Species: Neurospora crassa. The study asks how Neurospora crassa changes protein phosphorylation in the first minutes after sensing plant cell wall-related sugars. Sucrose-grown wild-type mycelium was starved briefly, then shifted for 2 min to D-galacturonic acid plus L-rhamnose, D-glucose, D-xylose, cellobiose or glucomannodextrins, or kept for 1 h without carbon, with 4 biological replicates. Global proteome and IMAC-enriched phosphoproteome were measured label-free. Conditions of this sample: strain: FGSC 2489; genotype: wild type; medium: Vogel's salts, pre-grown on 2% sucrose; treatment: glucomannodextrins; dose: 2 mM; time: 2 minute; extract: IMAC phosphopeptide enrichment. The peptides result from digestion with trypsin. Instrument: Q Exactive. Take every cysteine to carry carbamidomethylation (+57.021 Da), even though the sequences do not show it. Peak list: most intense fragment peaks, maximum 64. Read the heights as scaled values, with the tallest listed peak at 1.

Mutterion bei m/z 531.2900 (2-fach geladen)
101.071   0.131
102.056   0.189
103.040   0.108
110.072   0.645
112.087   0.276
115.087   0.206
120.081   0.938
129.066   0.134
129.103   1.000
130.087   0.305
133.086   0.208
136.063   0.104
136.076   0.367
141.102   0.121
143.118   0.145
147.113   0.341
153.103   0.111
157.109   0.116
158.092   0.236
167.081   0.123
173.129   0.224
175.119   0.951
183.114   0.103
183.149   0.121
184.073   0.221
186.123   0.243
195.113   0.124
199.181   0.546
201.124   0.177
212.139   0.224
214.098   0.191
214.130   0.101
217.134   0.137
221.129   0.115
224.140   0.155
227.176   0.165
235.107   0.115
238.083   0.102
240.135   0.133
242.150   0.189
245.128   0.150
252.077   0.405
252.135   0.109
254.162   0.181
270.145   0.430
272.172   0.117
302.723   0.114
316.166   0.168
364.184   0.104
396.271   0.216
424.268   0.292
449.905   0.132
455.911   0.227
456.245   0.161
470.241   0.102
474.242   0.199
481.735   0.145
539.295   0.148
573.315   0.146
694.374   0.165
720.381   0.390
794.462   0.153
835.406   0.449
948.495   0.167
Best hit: ILDFVNQGR
Confidence: 99%
Alternatives: none in contention
Modified residues: none; Chemical formula: C47H76N14O14; Matched intensity: 32%; Bonds covered: 6 of 8; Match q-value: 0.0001; Protein: Porphobilinogen deaminase (pda-1, Q6MW51); Measured neutral mass: 1060.565 Da
Peaks accounted for:
mz,ion
175.119,y1+
120.081,imm(F)
199.181,a2+
835.406,y7+
720.381,y6+
112.087,imm(R-NH3)
158.092,y1-NH3+
474.242,y4+
948.495,y8+
227.176,b2+
573.315,y5+
101.071,imm(Q)
157.109,y1-H2O+
214.130,y2-H2O+